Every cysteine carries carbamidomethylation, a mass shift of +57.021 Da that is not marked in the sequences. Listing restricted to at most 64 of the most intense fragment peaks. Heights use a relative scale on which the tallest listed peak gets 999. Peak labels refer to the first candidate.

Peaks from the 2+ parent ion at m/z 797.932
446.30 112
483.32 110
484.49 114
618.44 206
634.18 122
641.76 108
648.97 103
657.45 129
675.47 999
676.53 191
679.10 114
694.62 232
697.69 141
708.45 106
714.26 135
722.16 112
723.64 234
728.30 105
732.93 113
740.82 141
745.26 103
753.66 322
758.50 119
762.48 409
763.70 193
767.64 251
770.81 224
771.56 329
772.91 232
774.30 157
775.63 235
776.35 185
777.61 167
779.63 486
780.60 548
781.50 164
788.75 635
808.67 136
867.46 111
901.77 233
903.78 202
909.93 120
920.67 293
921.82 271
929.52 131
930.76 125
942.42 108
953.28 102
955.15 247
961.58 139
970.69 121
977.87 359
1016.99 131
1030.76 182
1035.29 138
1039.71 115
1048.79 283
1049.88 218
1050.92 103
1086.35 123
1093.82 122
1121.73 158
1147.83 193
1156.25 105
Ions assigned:
- y4, 446.30
- y6, 618.44
- y7, 675.47
- b6, 694.62
- y8, 788.75
- y9, 901.77
- b8-NH3, 903.78
- b8, 920.67
- b9, 977.87
- y10, 1048.79
- y10 iso1, 1049.88
- y11, 1147.83
Likeliest peptide: GYNIVFLIGGDGTLR (99%)
Chemical formula: C73H115N19O21 | Theoretical neutral mass: 1593.8515 Da | Share of listed intensity explained: 31% | Backbone bonds with an ion: 7 of 14 | Stretches of unproven order: G1-I4, G10-D11, G12-R15

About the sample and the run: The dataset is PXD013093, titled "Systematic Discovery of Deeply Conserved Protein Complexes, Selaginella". This sample is of Selaginella moellendorffii origin. Sample conditions: run type: fraction series; material: green tissue; extract: native protein extract, size exclusion chromatography; fraction: SEC fraction 33. Digest: trypsin. MS used: Orbitrap Fusion Lumos. Low-resolution MS/MS; allow 0.5 m/z on fragment masses.